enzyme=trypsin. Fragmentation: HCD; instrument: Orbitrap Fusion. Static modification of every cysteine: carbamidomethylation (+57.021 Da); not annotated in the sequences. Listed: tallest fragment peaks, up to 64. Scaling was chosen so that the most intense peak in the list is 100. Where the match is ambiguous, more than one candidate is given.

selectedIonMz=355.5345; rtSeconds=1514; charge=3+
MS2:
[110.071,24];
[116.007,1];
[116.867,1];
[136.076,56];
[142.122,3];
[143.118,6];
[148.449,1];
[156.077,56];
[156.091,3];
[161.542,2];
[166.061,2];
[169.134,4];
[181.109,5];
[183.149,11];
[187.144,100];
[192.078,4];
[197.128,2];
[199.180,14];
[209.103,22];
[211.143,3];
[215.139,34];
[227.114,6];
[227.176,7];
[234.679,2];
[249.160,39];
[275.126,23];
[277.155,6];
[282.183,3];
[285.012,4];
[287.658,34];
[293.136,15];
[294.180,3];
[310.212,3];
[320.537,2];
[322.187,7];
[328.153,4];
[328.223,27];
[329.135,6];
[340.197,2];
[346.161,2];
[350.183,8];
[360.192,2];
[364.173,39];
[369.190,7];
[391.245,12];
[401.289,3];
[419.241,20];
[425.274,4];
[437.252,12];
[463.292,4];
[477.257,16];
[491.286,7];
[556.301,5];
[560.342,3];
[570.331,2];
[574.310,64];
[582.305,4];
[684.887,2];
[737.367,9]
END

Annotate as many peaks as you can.
187.144: a(2), 574.310: y(5), 156.077: y(1), 136.076: imm Y, 364.173: y(3), 249.160: internal IY-28, 215.139: b(2), 287.658: y(5)^2+, 328.223: b(3), 110.071: imm H, 275.126: y(2)-18, 209.103: internal AH, 419.241: internal PIAH, 477.257: y(4), 293.136: y(2), 199.180: internal LI-28, 183.149: internal PI-28, 737.367: y(6), 491.286: b(4), 322.187: internal IAH, 369.190: y(6)^2+, 227.176: internal LI, 277.155: internal IY, 181.109: internal AH-28, 463.292: a(4), 282.183: internal PIA, 211.143: internal PI, 310.212: b(3)-18, 570.331: b(5)-18, 197.128: b(2)-18, 346.161: y(3)-18

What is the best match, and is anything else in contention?
TLIYPIAHH
Reliability: 99%

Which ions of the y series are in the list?
y1, y2, y3, y4, y5 and y6.

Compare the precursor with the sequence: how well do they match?
The error is +0.2 ppm, given a calculated m/z of 355.5344.

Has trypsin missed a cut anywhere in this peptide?
Missed cleavages: none.